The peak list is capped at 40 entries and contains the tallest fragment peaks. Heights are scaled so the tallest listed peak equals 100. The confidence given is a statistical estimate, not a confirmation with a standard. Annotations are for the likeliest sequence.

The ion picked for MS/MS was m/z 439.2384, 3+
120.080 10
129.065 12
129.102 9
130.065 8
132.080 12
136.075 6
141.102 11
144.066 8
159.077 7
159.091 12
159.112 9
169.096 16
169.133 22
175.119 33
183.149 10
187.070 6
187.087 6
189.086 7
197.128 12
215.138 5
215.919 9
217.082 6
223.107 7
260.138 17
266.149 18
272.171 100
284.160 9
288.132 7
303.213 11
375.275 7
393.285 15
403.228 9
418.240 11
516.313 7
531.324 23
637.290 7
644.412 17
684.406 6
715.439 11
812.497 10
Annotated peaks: y_2 +RK at 303.213, y_3 +D at 418.240, y_4 +I at 531.324, y_5 +I at 644.412, y_6 +A at 715.439, y_7 +P at 812.497, b_2 +TW at 288.132, y_1-H2O at 129.102, a_2 at 260.138, Imm-W at 159.091
Candidate sequences:
#1 TWDTPAIIDRK, near certain
PTMs: none | Formula: C59H94N16O18 | Theoretical neutral mass: 1314.6932 Da | Bonds covered: 7 of 10 | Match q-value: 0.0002 | Observed mass: 1314.693 Da | Order not shown by the fragments: T1-W2, D3-T4, R10-K11

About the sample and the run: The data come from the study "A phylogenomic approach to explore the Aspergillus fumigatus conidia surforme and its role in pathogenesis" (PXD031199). Recorded for this sample: material: conidial surface peptides (trypsin shaving); medium: potato dextrose agar. Protein cleavage by trypsin. Tandem mass spectra were obtained on Q Exactive HF.